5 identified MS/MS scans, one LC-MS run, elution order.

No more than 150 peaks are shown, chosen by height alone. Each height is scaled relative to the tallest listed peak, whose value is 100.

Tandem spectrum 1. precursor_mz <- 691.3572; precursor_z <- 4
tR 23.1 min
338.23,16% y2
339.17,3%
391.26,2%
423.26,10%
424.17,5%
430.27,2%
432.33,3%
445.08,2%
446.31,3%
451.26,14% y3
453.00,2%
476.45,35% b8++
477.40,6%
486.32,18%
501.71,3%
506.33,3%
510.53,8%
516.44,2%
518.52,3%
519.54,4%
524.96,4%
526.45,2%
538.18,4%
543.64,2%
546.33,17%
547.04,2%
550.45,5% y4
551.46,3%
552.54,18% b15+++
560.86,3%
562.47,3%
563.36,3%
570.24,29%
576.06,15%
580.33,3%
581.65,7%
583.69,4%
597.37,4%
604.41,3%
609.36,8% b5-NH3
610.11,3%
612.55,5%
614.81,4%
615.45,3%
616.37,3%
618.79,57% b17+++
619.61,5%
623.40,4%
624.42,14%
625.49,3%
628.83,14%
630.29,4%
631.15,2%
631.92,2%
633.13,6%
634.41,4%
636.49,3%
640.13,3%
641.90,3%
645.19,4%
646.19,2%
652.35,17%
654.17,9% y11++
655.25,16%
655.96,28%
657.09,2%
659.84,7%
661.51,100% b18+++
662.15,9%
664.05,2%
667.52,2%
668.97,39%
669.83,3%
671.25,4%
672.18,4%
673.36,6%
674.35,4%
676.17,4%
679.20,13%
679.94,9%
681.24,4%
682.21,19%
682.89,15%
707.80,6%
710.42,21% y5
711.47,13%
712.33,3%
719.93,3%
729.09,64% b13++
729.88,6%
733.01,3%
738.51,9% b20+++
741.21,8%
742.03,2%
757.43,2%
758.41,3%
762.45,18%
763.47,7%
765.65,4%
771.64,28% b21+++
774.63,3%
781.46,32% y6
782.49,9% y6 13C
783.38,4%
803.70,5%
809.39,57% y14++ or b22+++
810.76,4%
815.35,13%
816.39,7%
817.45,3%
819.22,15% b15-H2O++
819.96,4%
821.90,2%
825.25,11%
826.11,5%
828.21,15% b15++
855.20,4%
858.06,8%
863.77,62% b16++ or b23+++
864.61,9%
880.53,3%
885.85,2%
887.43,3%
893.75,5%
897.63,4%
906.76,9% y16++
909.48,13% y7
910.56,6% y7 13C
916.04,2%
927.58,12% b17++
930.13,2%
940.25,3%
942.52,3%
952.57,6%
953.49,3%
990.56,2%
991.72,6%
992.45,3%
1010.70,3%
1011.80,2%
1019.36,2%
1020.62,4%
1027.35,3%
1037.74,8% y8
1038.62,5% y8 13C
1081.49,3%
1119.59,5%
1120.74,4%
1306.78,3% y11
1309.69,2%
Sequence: RRLEASTHPPPVDPTAQQAC(cam)VLYR
Probability: 99%
Modified residues: carbamidomethylation on C20; Precursor error: -3.1 ppm; Protein match: Uncharacterized protein (Tb07.5F10.320, Q57UQ1)

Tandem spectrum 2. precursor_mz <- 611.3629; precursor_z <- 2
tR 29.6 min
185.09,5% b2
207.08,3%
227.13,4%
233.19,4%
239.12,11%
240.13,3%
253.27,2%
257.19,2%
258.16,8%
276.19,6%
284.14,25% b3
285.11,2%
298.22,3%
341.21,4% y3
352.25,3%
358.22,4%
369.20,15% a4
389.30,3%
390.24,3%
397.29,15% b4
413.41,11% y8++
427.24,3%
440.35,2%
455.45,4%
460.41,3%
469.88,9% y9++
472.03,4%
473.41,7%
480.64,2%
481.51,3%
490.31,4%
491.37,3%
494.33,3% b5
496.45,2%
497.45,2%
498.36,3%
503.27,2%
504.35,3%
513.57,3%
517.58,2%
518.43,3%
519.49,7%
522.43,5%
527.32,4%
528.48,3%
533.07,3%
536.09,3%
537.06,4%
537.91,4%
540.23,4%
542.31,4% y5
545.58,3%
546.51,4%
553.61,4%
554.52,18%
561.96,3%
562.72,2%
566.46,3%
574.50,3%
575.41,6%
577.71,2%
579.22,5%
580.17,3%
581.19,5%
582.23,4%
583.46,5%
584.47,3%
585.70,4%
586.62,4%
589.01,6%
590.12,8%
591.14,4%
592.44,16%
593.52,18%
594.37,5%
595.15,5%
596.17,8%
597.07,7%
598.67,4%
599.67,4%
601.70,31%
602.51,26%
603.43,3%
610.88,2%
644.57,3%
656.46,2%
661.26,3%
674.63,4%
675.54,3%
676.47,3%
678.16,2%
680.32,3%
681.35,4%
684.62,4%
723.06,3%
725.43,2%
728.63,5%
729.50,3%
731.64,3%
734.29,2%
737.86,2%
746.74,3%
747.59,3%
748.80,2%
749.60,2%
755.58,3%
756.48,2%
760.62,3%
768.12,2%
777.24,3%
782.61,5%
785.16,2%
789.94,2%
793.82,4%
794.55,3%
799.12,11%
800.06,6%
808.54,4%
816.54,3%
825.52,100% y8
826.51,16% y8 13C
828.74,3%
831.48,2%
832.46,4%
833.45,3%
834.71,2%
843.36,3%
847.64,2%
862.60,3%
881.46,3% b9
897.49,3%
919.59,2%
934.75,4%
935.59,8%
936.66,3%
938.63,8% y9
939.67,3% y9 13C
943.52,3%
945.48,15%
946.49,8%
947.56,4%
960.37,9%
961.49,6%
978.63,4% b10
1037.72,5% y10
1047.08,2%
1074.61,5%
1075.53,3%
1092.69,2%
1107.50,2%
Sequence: LAVLPSVSNPPK
Probability: 99%
Modified residues: none; Precursor error: -1.3 ppm; Protein match: Uncharacterized protein (Tb09.160.5120, Q38EN9)

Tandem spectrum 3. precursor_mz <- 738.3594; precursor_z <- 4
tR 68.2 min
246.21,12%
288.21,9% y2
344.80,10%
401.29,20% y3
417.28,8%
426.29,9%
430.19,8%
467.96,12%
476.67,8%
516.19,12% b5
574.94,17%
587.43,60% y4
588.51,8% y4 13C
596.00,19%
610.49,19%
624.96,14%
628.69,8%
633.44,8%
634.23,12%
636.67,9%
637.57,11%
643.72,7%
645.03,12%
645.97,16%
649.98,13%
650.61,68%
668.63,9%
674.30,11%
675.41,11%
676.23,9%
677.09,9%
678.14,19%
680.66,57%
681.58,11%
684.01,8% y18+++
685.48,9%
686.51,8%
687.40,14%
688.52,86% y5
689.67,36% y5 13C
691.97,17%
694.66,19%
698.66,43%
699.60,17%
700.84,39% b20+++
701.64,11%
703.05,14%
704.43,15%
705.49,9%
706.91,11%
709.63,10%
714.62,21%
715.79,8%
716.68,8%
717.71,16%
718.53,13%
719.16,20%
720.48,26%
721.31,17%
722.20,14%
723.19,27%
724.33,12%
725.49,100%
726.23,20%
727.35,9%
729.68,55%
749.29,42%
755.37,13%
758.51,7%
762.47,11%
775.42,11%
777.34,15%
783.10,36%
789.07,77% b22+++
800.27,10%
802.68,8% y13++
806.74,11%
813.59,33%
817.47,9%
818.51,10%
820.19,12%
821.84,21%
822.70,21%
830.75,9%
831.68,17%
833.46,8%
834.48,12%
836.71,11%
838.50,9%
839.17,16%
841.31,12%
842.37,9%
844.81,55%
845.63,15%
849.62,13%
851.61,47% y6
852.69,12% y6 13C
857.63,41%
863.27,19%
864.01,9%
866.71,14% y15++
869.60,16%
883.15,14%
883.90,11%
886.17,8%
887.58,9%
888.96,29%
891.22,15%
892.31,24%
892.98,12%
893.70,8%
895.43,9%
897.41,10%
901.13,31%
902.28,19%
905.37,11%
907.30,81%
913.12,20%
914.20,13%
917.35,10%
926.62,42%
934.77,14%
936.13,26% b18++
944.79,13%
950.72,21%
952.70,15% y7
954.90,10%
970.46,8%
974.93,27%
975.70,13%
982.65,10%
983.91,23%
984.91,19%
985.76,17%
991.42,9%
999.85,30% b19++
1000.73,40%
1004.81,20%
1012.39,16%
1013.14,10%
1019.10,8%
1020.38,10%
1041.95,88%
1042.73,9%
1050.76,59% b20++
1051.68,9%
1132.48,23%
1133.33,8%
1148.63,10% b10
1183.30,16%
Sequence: DVMGLKEEMDAAGLHADSQTYTWILR
Probability: 99%
Modified residues: none; Precursor error: +2.8 ppm; Protein match: Kinetoplast polyadenylation/uridylation factor 1 (10C8.390, Q587F7)

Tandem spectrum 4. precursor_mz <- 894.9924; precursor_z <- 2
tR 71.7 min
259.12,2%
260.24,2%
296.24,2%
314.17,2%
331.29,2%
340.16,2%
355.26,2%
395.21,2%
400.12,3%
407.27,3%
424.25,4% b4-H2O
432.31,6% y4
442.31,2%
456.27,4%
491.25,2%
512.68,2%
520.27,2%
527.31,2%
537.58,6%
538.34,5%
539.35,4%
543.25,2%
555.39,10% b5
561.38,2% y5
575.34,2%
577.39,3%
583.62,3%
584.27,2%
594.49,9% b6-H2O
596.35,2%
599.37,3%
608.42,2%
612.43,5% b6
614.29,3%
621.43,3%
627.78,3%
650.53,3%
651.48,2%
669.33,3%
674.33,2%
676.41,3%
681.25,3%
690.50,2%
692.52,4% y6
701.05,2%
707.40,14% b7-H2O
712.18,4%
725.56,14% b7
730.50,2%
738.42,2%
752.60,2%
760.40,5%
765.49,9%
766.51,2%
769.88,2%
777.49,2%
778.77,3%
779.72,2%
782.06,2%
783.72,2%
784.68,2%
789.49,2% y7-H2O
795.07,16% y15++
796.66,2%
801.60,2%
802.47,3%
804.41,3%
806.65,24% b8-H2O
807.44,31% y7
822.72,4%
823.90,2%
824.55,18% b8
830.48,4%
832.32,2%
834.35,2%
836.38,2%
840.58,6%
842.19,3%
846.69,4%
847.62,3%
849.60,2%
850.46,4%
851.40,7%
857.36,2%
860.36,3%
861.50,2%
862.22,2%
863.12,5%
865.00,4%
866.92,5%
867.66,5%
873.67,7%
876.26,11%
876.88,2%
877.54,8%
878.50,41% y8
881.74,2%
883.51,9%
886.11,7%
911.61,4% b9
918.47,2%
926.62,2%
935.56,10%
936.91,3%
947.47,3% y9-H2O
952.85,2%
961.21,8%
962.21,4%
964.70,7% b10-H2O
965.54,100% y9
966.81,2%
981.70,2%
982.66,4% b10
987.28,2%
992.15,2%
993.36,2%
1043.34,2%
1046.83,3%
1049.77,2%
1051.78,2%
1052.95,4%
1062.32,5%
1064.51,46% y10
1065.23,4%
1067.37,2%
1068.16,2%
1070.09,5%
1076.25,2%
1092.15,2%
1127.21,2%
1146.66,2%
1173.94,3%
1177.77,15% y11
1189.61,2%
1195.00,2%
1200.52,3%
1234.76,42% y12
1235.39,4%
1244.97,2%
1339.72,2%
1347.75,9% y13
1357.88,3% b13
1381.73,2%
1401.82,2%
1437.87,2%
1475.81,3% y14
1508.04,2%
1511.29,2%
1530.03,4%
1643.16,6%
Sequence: SILQLGLVSADMETALK
Probability: 99%
Modified residues: none; Precursor error: -0.0 ppm; Protein match: ATP-dependent RNA helicase (Tb04.1H19.1490, D6XFK8)

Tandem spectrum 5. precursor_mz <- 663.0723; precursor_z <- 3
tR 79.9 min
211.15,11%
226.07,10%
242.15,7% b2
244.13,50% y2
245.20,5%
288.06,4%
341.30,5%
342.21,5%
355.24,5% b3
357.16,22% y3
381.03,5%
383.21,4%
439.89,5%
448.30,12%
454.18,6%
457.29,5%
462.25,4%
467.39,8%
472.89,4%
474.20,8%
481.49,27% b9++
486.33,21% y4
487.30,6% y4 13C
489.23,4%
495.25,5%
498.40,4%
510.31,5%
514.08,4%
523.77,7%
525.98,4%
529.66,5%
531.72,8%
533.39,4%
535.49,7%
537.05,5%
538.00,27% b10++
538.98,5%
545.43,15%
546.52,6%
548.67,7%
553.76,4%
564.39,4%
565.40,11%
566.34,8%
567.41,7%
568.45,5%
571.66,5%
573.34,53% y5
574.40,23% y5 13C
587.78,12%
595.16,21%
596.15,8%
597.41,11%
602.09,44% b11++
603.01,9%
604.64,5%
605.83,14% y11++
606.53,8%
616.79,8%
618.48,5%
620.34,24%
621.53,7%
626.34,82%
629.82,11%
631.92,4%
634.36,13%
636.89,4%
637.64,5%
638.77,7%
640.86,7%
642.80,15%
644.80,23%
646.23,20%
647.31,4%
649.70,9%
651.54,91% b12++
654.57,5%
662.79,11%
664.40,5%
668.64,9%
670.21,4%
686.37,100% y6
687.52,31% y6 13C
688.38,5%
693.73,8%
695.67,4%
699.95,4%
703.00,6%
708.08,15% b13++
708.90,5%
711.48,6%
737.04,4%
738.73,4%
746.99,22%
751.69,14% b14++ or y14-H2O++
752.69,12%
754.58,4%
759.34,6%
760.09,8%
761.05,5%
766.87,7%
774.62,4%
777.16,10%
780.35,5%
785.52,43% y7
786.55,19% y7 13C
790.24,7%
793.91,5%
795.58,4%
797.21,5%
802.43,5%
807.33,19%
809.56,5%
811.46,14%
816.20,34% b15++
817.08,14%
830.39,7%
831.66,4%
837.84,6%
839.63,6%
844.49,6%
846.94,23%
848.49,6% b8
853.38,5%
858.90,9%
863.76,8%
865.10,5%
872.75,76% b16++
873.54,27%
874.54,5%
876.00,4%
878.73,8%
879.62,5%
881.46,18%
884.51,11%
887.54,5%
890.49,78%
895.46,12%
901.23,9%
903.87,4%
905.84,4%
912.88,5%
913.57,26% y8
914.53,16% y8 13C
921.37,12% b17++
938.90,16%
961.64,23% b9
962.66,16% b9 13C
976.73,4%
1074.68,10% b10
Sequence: LQLLHTAALLQVLSELPK
Probability: 99%
Modified residues: none; Precursor error: +3.7 ppm; Protein match: Pseudouridine synthase RsuA/RluA-like domain-containing protein (Tb03.30P12.1220, Q57Z98)

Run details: The sample derives from Trypanosoma brucei brucei TREU927. Recorded for this sample: strain: TREU927; material: affinity-purified mitoribosomal small subunit assembly intermediate. Cleavage enzyme: trypsin. Spectrometer: LTQ Orbitrap Elite. Fragment m/z values are accurate only to about 0.5.